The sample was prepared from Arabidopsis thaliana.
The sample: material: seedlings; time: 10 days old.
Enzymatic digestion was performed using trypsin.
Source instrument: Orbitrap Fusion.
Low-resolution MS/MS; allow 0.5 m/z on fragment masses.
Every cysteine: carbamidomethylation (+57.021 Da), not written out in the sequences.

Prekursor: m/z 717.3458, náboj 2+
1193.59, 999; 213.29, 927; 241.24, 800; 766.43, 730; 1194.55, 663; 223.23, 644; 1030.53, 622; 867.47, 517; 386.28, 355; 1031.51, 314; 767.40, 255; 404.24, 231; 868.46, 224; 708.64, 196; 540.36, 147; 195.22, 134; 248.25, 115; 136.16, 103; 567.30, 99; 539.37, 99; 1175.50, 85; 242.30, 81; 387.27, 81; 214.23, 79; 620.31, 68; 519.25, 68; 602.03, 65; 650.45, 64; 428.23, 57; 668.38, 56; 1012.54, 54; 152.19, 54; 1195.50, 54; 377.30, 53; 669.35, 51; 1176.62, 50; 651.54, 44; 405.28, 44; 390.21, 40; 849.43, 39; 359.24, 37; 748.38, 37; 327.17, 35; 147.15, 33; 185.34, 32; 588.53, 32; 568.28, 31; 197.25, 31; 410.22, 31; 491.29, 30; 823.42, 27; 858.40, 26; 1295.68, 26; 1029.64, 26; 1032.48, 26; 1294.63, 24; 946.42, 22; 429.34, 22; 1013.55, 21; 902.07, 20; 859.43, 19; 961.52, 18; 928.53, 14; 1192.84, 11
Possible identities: {"(+26)-LTYYTPEYETK": "very likely"}
Mods: an acetaldehyde adduct on the N-terminus
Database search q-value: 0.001
Measured neutral mass: 1432.677 Da
Residues the ladder does not order: P6-E7
Fragment matches: 147.15 y1, 248.25 y2, 377.30 y3, 540.36 y4, 766.43 y6, 867.47 y7, 1030.53 y8, 1193.59 y9, 1294.63 y10, 241.24 b2, 404.24 b3, 567.30 b4, 668.38 b5, 359.24 y3-18, 849.43 y7-18, 1012.54 y8-18, 1175.50 y9-18, 223.23 b2-18, 386.28 b3-18, 650.45 b5-18, 213.29 a2, 539.37 a4, 1029.64 a8, 708.64 precursor-18^2, 136.16 imm. Y, 387.27 b3-18 iso1, 405.28 b3 iso1, 568.28 b4 iso1, 767.40 y6 iso1, 868.46 y7 iso1, 1031.51 y8 iso1, 1194.55 y9 iso1